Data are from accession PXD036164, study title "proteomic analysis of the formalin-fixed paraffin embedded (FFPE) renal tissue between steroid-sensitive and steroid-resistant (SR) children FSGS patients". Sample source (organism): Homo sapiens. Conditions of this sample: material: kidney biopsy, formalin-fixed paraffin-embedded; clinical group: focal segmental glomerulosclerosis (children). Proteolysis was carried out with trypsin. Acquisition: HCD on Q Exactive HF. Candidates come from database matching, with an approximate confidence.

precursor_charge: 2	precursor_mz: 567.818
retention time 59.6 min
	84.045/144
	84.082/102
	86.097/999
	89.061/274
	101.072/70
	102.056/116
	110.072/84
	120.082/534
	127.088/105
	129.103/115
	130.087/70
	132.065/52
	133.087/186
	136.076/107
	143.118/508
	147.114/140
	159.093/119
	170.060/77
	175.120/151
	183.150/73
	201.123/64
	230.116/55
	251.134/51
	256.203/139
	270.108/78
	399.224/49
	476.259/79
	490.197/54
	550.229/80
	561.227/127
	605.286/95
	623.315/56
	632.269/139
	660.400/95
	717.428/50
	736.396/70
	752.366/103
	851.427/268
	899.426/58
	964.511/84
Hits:
  [Carbamidomethyl]-IIDISDVFR, 75%
Fragment annotation: 86.10 is imm(L/I), 120.08 is imm(F), 143.12 is a1, 175.12 is y1, 201.12 is int IS, 256.20 is a2, 399.22 is b3, 623.32 is y5, 736.40 is y6, 851.43 is y7, 964.51 is y8